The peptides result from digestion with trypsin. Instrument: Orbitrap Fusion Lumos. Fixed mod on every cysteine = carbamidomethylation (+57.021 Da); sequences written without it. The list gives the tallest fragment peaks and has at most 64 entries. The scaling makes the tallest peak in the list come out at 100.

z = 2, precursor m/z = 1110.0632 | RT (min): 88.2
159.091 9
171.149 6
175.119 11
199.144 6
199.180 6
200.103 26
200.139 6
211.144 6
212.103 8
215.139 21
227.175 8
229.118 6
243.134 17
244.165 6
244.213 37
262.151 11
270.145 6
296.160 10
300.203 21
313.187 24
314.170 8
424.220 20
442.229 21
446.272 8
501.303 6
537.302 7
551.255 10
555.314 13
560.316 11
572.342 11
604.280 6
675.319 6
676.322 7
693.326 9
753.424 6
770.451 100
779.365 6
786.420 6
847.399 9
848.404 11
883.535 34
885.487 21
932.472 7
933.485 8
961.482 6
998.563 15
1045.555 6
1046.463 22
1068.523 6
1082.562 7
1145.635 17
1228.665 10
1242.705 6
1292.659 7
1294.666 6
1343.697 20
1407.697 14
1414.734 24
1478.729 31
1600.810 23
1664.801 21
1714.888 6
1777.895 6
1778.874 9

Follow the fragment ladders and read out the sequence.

The neutral mass is 2218.112 Da for the 2+ precursor at m/z 1110.0632.

Reading the y ions from the C-terminus, with water plus a proton (19.018) as the start:
y1 175.119: +156.101 = R
y2 262.151: +87.032 = S
y4 446.272: +184.121 = perhaps A + L/I (order unknown)
y5 560.316: +114.044 = N
y7 770.451: +210.135 = perhaps L/I + P (order unknown)
y8 883.535: +113.084 = L/I
y9 998.563: +115.028 = D
y10 1145.635: +147.072 = F
y11 1292.659: +147.024 = M(+15.99)
y12 1407.697: +115.038 = D
y13 1478.729: +71.032 = A
y14 1664.801: +186.072 = W
y15 1777.895: +113.094 = L/I
Difference between MH+ and the last y ion: 441.22 = a gap of unknown composition

b ions in order from the N-terminus, measured from a proton (1.007):
b2 243.134: +242.127 = perhaps E + L/I, or K + N (order unknown)
b3 314.170: +71.036 = A
b4 442.229: +128.059 = Q
b5 555.314: +113.085 = L/I

These singly charged ions give only part of the sequence: <gap 242.127>AQLWADM[+15.9949]FDL<gap 210.135>N<gap 184.121>SR. Mass does not tell L from I, so L stands for either.

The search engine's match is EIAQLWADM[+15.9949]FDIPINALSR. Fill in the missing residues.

EI accounts for the 242.127 gap (calc. 242.127).
PI accounts for the 210.135 gap (calc. 210.137).
AL accounts for the 184.121 gap (calc. 184.121).
Whole peptide: calculated 2218.109 Da, measured 2218.112.

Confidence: secure
Peak annotations: {"770.45": "y7", "883.54": "y8", "1478.73": "y13", "200.10": "int AQ", "1414.73": "y13-CH4SO", "313.19": "int IAQ", "1600.81": "y14-CH4SO", "215.14": "a2", "1664.80": "y14", "442.23": "b4", "424.22": "b4-H2O", "1343.70": "y12-CH4SO", "1145.64": "y10", "243.13": "b2", "998.56": "y9", "1407.70": "y12", "555.31": "b5", "175.12": "y1", "560.32": "y5", "262.15": "y2", "1228.67": "y11-CH4SO", "296.16": "b3-H2O", "159.09": "W immonium", "314.17": "b3", "446.27": "y4", "1292.66": "y11", "537.30": "b5-H2O", "1777.90": "y15", "229.12": "int DI", "753.42": "y7-NH3", "211.14": "int IP"}